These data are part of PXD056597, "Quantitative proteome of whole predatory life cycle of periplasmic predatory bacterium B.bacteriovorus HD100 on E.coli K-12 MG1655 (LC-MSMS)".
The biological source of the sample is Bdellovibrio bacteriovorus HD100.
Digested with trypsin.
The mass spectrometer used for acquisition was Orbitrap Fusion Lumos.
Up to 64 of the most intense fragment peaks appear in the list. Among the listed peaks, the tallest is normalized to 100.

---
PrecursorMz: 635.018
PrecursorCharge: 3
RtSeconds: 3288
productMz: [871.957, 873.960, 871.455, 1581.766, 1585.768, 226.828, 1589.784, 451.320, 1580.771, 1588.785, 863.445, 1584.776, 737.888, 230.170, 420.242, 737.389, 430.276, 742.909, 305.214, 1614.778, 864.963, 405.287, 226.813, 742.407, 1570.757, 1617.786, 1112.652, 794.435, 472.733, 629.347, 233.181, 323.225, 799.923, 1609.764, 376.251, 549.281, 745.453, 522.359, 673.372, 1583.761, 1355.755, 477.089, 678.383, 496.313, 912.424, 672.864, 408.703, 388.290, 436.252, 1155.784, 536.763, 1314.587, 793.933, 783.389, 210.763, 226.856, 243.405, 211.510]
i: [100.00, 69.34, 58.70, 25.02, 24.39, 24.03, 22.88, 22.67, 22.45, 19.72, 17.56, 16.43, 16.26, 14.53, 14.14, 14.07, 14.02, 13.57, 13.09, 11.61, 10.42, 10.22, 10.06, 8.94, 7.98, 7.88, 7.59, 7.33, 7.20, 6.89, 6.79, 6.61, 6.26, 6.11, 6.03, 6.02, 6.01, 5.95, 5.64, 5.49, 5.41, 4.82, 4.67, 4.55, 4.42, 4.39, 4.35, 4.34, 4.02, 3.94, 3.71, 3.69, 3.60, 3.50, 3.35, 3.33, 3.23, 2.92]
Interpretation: [TMTpro]-DESFEK[TMTpro]EIAAR
Probability: 0.90
Modifications: a TMTpro tag on the N-terminus and a TMTpro tag on K6
Calculated monoisotopic mass: 1902.0344 Da
Backbone bonds with an ion: 8 of 10
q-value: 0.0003
Protein match: J domain-containing protein (Bd3790, Q6MGX9)
Location: 116-126
Residues the ladder does not order: S3-F4
Annotated peaks: b7 2+ isotope (737.888) | b1 (420.242) | b7 2+ (737.389) | y4 (430.276) | y10 2+ isotope (742.909) | whole tag (305.214) | b10 2+ (864.963) | y10 2+ (742.407) | p-NH3 3+ (629.347) | b2 (549.281) | y6 2+ (496.313) | b5 (912.424) | b6 2+ (672.864) | b8 2+ (793.933) | b4 (783.389)